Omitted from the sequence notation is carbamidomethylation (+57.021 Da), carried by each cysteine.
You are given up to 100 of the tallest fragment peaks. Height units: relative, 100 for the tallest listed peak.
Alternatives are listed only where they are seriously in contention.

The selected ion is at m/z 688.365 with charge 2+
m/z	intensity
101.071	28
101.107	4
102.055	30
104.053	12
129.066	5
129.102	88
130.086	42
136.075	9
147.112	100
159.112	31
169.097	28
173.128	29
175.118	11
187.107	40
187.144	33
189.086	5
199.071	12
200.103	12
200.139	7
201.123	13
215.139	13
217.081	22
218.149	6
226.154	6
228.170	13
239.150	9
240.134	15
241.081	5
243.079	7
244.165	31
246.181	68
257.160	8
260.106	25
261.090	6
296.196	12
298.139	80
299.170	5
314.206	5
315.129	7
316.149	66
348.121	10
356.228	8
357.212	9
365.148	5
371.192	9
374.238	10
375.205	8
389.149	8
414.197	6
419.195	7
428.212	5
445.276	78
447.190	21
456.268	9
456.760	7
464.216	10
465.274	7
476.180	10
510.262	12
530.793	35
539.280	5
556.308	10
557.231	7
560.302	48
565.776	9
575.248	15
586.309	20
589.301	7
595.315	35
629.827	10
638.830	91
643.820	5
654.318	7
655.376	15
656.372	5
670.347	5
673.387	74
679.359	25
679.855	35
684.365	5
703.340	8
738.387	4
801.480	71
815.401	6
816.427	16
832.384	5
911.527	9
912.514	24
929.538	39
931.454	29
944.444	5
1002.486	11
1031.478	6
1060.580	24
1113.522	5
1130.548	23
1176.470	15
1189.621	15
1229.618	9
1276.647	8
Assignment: VSEMQKLDAQVK - very high, 99%
Elemental formula: C58H102N16O20S; Monoisotopic mass: 1374.7177 Da; Bonds covered: 11 of 11; Protein match: Dolichyl-diphosphooligosaccharide--protein glycosyltransferase subunit 1 (RPN1, P04843); Position in protein: 548-559; Organism: Homo sapiens; Neutral mass: 1374.715 Da; Order not fixed by the main ion series: none
Assigned peaks: 147.112 is y1+ +K, 246.181 is y2+ +V, 374.238 is y3+ +Q, 445.276 is y4+ +A, 560.302 is y5+ +D, 673.387 is y6+ +L, 801.480 is y7+ +K, 929.538 is y8+ +Q, 465.274 is y8++, 1060.580 is y9+ +M, 530.793 is y9++, 1189.621 is y10+ +E, 595.315 is y10++, 1276.647 is y11+ +S, 638.830 is y11++, 187.107 is b2+ +VS, 316.149 is b3+ +E, 447.190 is b4+ +M, 575.248 is b5+ +Q, 703.340 is b6+ +K, 816.427 is b7+ +L, 931.454 is b8+ +D, 1002.486 is b9+ +A, 1130.548 is b10+ +Q, 565.776 is b10++, 1229.618 is b11+ +V, 129.102 is y1-H2O+, 130.086 is y1-NH3+, 228.170 is y2-H2O+, 356.228 is y3-H2O+, 357.212 is y3-NH3+, 655.376 is y6-H2O+, 911.527 is y8-H2O+, 912.514 is y8-NH3+, 456.268 is y8-H2O++, 456.760 is y8-NH3++, 586.309 is y10-H2O++, 629.827 is y11-H2O++, 169.097 is b2-H2O+, 298.139 is b3-H2O+, 1113.522 is b10-NH3+, 159.112 is a2+, 419.195 is a4+, 679.359 is prec-H2O++, 679.855 is prec-NH3++, 189.086 is internal SE-CO, 199.071 is internal SE-H2O, 200.103 is internal AQ, 217.081 is internal SE, 243.079 is internal EM-H2O, 257.160 is internal QK, 260.106 is internal MQ, 261.090 is internal EM, 299.170 is internal AQV, 315.129 is internal DAQ, 348.121 is internal SEM, 389.149 is internal EMQ, 414.197 is internal DAQV, 428.212 is internal LDAQ, 476.180 is internal SEMQ, 101.071 is immonium Q, 101.107 is immonium K, 102.055 is immonium E, 104.053 is immonium M

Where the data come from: The sample is from Homo sapiens. Experimental condition: method: strong cation exchange fractionation; extract: strong cation exchange peptide fraction; fraction: SCX fraction 5. Proteolysis: trypsin. Which fragmentation method? HCD.